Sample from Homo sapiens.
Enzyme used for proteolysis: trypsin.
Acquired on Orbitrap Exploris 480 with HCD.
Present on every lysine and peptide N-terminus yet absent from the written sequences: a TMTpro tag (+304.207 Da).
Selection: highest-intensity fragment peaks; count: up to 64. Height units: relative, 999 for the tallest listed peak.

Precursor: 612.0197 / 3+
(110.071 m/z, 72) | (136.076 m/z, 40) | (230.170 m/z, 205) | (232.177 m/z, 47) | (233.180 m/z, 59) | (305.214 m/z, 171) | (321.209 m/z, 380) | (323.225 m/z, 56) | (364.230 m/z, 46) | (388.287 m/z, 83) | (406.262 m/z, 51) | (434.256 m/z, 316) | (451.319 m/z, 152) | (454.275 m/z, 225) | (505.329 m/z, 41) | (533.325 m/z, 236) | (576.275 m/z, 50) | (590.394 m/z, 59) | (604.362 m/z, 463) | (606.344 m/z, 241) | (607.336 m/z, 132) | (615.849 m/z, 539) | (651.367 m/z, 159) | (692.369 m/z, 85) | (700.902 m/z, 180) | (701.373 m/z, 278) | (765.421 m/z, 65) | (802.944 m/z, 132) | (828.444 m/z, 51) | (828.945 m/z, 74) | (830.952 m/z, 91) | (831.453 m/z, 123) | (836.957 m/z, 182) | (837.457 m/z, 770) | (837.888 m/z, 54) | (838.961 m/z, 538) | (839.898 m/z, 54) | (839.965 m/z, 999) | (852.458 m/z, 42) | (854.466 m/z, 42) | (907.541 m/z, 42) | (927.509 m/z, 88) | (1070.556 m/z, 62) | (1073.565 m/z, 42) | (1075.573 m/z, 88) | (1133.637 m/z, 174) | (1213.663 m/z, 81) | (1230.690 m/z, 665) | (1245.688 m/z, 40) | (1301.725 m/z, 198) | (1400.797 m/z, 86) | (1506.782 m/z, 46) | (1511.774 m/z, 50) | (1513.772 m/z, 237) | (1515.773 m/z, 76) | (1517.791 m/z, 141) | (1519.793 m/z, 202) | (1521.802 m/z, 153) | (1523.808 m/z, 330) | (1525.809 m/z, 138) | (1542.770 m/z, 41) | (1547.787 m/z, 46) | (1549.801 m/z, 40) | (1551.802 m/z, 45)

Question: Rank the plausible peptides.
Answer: EVAPPEYHRK (0.99)

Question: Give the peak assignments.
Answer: 451.319 y1 +K; 907.541 y4 +YHR; 454.275 y4++; 1133.637 y6 +PE; 1230.690 y7 +P; 615.849 y7++; 1301.725 y8 +A; 651.367 y8++; 1400.797 y9 +V; 700.902 y9++; 434.256 b1 +E; 533.325 b2 +V; 604.362 b3 +A; 927.509 b6 +PPE; 692.369 b9++ +YHR; 590.394 y2-NH3; 364.230 y3-NH3++; 1213.663 y7-NH3; 607.336 y7-NH3++; 406.262 a1; 505.329 a2; 606.344 prec-NH3+++; 110.071 immonium H; 136.076 immonium Y; 305.214 whole tag

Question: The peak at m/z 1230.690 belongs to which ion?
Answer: m/z 1230.690 is assigned as y7, that is, the last 7 residues (PPEYHRK), charge 1+.

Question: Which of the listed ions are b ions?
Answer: b1, b2, b3, b6 and b9.